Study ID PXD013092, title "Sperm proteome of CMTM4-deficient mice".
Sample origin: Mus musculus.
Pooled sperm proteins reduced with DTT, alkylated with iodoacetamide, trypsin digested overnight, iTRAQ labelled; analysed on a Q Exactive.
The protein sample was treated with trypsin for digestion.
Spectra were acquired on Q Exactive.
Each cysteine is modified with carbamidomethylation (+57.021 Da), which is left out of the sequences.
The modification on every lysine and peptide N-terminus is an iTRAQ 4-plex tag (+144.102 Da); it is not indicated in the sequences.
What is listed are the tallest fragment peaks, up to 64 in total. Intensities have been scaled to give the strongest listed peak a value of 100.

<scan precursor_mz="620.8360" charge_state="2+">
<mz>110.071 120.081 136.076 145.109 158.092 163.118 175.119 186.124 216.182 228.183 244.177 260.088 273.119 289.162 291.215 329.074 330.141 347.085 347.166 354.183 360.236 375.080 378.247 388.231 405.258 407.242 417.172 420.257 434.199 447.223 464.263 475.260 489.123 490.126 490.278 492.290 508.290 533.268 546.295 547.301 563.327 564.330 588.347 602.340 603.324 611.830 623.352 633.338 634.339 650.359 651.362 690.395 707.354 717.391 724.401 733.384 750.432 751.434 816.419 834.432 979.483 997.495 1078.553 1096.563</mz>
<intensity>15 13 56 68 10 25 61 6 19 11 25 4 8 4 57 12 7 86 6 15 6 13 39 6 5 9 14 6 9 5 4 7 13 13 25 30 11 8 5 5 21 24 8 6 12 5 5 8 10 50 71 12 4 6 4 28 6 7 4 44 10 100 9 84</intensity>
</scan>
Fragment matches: 136.076 [imm Y] | 145.109 [whole tag] | 158.092 [y1-NH3] | 175.119 [y1] | 216.182 [a1] | 244.177 [b1] | 260.088 [SGD internal] | 273.119 [y2-NH3] | 330.141 [y3-NH3] | 347.166 [y3] | 407.242 [b2] | 417.172 [y4-NH3] | 434.199 [y4] | 490.278 [b3-H2O] | 508.290 [b3] | 533.268 [y5] | 611.830 [p-H2O++] | 690.395 [b5-H2O] | 733.384 [y7] | 816.419 [y8-H2O] | 834.432 [y8] | 979.483 [y9-H2O] | 997.495 [y9]
Likeliest peptide: VYTLSVSGDR
Chance of being right: 0.99
Other contenders: none found
Modifications: only the fixed ones
Calculated mass: 1239.6581 Da
Precursor mass error: -0.5 ppm
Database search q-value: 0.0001
Organism: Mus musculus
Residues the ladder does not order: L4-S5, G8-D9